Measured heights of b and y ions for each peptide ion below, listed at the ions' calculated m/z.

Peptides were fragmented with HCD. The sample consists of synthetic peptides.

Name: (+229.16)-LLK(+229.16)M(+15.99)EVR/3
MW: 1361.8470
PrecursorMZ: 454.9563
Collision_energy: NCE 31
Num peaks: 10
175.119 33 y1
274.187 100 y2
343.254 6 b1
403.230 1 y3
407.302 17 b3^2+
456.338 3 b2
480.819 9 b4^2+
510.807 3 y6^2+
545.341 67 b5^2+
594.875 14 b6^2+

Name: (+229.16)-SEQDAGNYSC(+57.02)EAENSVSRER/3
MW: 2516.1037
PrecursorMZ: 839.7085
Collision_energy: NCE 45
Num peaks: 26
175.119 35 y1
274.151 1 y4^2+
304.162 10 y2
317.202 17 b1
323.685 2 y5^2+
367.201 1 y6^2+
424.223 6 y7^2+
446.245 28 b2
460.263 2 y3
524.263 5 y9^2+
547.295 3 y4
574.303 19 b3
646.363 1 y5
668.799 1 y11^2+
689.330 100 b4
733.395 3 y6
760.367 25 b5
793.847 2 y13^2+
817.389 36 b6
847.438 3 y7
914.898 2 y16^2+
931.432 46 b7
976.481 2 y8
1047.518 2 y9
1094.495 4 b8
1181.527 3 b9

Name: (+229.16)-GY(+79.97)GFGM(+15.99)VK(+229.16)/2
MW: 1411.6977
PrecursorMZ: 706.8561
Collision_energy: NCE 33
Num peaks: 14
287.192 23 b1
376.276 100 y1
475.344 35 y2
530.221 23 b2
587.243 11 b3
622.380 4 y3
679.401 15 y4
734.311 22 b4
791.333 16 b5
826.469 3 y5
883.491 7 y6
938.368 8 b6
1037.437 12 b7
1126.521 3 y7

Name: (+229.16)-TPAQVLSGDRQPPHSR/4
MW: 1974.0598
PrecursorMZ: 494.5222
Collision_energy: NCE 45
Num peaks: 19
175.119 49 y1
200.109 2 y3^2+
248.635 2 y4^2+
262.151 9 y2
297.161 5 y5^2+
331.218 100 b1
399.210 5 y3
428.271 2 b2
439.241 13 y7^2+
496.263 14 y4
499.308 59 b3
525.265 5 y9^2+
568.781 16 y10^2+
593.315 40 y5
625.323 11 y11^2+
627.366 46 b4
674.858 6 y12^2+
721.374 9 y6
726.435 5 b5

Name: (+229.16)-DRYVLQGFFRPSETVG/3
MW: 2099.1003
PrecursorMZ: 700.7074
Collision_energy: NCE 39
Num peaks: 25
175.108 42 y2
251.153 95 b2^2+
332.684 33 b3^2+
345.197 100 b1
382.219 33 b4^2+
438.761 28 b5^2+
501.298 17 b2
502.790 48 b6^2+
531.301 93 b7^2+
589.283 27 y6
604.835 93 b8^2+
664.362 35 b3
678.369 37 b9^2+
745.384 15 y7
756.420 17 b10^2+
763.430 18 b4
878.462 20 y15^2+
892.452 22 y8
912.983 22 b13^2+
963.507 13 b14^2+
1039.521 23 y9
1061.594 17 b7
1096.542 67 y10
1224.601 27 y11
1355.731 12 b9

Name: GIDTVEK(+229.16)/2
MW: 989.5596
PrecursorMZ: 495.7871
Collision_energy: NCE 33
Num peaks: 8
171.113 16 b2
286.140 8 b3
376.276 50 y1
387.187 8 b4
505.318 100 y2
604.387 25 y3
705.434 13 y4
820.461 15 y5

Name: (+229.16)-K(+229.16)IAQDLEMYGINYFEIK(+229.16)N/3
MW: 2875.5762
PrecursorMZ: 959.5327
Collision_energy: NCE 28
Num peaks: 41
294.218 2 b1^2+
350.760 2 b2^2+
386.278 3 b3^2+
450.308 4 b4^2+
490.319 29 y2
507.821 44 b5^2+
564.363 17 b6^2+
578.814 2 y7^2+
587.428 2 b1
603.403 22 y3
628.884 66 b7^2+
635.356 1 y8^2+
694.405 79 b8^2+
700.512 2 b2
732.445 25 y4
745.398 4 y10^2+
771.549 1 b3
775.936 63 b9^2+
804.447 100 b10^2+
810.918 1 y11^2+
860.989 57 b11^2+
879.514 41 y5
899.608 1 b4
918.010 52 b12^2+
999.542 27 b13^2+
1014.635 4 b5
1042.577 20 y6
1073.076 8 b14^2+
1127.719 3 b6
1137.598 13 b15^2+
1156.620 35 y7
1194.140 6 b16^2+
1256.761 7 b7
1269.704 6 y8
1326.725 18 y9
1387.802 6 b8
1489.789 5 y10
1550.865 2 b9
1607.887 3 b10
1620.829 2 y11
1720.971 2 b11

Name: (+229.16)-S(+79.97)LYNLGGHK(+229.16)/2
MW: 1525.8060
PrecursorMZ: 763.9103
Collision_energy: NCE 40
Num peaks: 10
376.276 100 y1
397.169 15 b1
513.335 28 y2
570.356 19 y3
627.378 46 y4
740.462 19 y5
787.359 3 b4
854.505 15 y6
1017.568 11 y7
1130.652 5 y8

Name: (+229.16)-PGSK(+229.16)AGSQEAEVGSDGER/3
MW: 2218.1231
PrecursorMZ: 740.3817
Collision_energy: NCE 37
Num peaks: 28
175.119 31 y1
361.183 100 y3
384.244 3 b2
414.771 7 b4^2+
450.289 7 b5^2+
471.276 4 b3
478.800 6 b6^2+
522.316 8 b7^2+
563.242 3 y5
586.345 14 b8^2+
620.263 12 y6
650.867 36 b9^2+
686.385 26 b10^2+
719.332 17 y7
750.907 59 b11^2+
800.441 20 b12^2+
828.951 8 b13^2+
848.374 7 y8
872.468 3 b14^2+
874.934 4 y15^2+
918.450 3 y16^2+
919.412 16 y9
929.981 37 b15^2+
946.961 3 y17^2+
1023.013 17 b17^2+
1048.454 5 y10
1320.566 4 y13
1391.603 3 y14